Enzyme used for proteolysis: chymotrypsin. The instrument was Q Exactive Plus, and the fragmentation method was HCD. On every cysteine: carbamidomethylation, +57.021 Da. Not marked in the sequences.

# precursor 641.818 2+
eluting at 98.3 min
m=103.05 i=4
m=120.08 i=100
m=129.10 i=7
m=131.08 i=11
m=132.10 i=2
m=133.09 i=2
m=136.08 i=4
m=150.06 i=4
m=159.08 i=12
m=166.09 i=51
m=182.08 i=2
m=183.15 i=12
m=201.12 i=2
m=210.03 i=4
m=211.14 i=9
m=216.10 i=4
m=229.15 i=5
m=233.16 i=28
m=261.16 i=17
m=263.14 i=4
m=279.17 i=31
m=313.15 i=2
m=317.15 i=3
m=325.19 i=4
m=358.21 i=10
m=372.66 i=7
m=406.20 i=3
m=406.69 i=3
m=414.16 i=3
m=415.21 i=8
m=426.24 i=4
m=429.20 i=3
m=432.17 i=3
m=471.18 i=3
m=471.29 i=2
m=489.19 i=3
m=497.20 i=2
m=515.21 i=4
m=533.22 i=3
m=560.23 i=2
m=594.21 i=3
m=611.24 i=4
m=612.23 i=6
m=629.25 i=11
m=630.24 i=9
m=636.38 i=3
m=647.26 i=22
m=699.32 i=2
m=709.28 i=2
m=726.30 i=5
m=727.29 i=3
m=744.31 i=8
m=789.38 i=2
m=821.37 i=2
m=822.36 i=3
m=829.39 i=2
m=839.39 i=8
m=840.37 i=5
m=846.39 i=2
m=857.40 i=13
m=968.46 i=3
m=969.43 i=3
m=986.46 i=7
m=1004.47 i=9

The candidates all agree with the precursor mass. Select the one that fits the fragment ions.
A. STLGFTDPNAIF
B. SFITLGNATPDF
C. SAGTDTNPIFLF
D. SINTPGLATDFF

The answer is C. A count of matched b and y ions gives 3 for A, 1 for B, 13 for C and 4 for D.

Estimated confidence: secure, 99%
Peak annotations:
120.08  imm F
131.08  a2
159.08  b2
166.09  y1
183.15  int PI-CO
211.14  int PI
216.10  b3
261.16  y2-H2O
279.17  y2
313.15  int TNP
317.15  b4
325.19  int NPI
358.21  int PIF
414.16  b5-H2O
426.24  y3
432.17  b5
471.29  int PIFL
515.21  b6-H2O
533.22  b6
629.25  b7-H2O
630.24  b7-NH3
636.38  y5
647.26  b7
726.30  b8-H2O
727.29  b8-NH3
744.31  b8
839.39  b9-H2O
840.37  b9-NH3
857.40  b9
986.46  b10-H2O
1004.47  b10